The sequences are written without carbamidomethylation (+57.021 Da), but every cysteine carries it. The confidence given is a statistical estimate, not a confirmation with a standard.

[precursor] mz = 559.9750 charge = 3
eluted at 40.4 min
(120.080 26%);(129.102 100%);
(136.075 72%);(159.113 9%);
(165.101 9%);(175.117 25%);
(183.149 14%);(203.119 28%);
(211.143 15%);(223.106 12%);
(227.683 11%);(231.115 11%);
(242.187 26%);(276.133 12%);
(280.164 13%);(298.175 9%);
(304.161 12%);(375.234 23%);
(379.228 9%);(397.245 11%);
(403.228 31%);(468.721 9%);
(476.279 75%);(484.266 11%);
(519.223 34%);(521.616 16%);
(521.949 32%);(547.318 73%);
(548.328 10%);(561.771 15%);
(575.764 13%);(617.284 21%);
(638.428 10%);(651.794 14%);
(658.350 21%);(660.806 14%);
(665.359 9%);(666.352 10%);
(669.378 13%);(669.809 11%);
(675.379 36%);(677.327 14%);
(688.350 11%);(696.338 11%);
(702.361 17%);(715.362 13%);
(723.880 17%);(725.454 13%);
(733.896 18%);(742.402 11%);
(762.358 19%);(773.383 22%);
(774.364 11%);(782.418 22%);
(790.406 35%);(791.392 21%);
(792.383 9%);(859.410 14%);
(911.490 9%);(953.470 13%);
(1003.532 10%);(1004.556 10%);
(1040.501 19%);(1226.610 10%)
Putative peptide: LKPLSVSYDQATSLR
P(correct): 0.99
PTMs: none
Monoisotopic mass: 1676.9097 Da
Precursor mass error: -3.9 ppm
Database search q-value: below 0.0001
Protein: Carbonic anhydrase 2 (CA2, P00918)
Location: 44-58
Organism: Homo sapiens
Termini: one end was not made by the enzyme
Residues the ladder does not order: L1-K2, P3-L4, S5-V6, S13-L14
Annotated peaks: 175.117 [y1], 375.234 [y3], 476.279 [y4], 547.318 [y5], 675.379 [y6], 790.406 [y7], 953.470 [y8], 1040.501 [y9], 1226.610 [y11], 242.187 [b2], 638.428 [b6], 725.454 [b7], 1003.532 [b9], 658.350 [y6-NH3], 773.383 [y7-NH3], 468.721 [y8-NH3++], 561.771 [y10-NH3++], 280.164 [PLS-H2O internal], 298.175 [PLS internal], 397.245 [PLSV internal], 136.075 [immonium Y]

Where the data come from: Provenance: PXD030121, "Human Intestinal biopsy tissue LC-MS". organism=Homo sapiens. Sample details: material: colon biopsy tissue; clinical group: severe ulcerative colitis; treatment: none (no infliximab history). The protein sample was treated with trypsin for digestion. The fragmentation method was HCD, and the measurements were made on Orbitrap Exploris 480.